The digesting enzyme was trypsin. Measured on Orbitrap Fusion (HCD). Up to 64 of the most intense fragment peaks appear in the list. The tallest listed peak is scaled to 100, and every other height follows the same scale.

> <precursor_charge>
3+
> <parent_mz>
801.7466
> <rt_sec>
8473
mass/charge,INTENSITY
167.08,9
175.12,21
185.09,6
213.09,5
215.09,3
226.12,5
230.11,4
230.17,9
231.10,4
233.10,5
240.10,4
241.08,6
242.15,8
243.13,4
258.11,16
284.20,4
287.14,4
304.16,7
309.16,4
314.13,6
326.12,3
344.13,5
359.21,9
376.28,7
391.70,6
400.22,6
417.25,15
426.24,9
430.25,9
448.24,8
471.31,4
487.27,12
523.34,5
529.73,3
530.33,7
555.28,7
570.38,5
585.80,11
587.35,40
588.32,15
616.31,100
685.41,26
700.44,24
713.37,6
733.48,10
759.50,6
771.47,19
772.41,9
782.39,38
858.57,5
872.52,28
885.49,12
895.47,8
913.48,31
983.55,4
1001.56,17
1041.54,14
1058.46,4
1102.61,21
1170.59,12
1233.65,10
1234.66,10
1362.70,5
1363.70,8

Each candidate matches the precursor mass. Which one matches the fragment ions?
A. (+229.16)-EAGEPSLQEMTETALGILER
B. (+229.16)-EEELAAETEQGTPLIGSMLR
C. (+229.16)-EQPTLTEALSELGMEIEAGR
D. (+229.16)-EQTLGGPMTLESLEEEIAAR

A, sequence (+229.16)-EAGEPSLQEMTETALGILER.

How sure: 0.99
Fragment assignments:
m/z 616.31: b4
m/z 587.35: y5
m/z 782.39: b6-18
m/z 913.48: b7
m/z 872.52: y8
m/z 700.44: y6
m/z 175.12: y1
m/z 1102.61: y10
m/z 771.47: y7
m/z 1001.56: y9
m/z 258.11: internal-QE
m/z 417.25: y3
m/z 588.32: a4
m/z 1041.54: b8
m/z 487.27: b3
m/z 1170.59: b9
m/z 885.49: a7
m/z 1234.66: y11+i
m/z 1233.65: y11
m/z 359.21: b1
m/z 230.17: tag ion
m/z 430.25: b2
m/z 167.08: internal-PS-18
m/z 426.24: internal-PSLQ
m/z 242.15: internal-LQ
m/z 895.47: b7-18
m/z 1363.70: y12+i
m/z 530.33: y4
m/z 304.16: y2
m/z 555.28: internal-PSLQE
m/z 314.13: internal-EPS
m/z 185.09: internal-PS
m/z 713.37: b5
m/z 400.22: y3-17
m/z 1362.70: y12
m/z 213.09: internal-TE-18
m/z 233.10: internal-MT
m/z 240.10: internal-QE-18
m/z 231.10: internal-TE
m/z 287.14: y2-17
m/z 230.11: internal-QE-28
m/z 243.13: internal-LE
m/z 983.55: y9-18
m/z 284.20: internal-LGI
m/z 215.09: internal-MT-18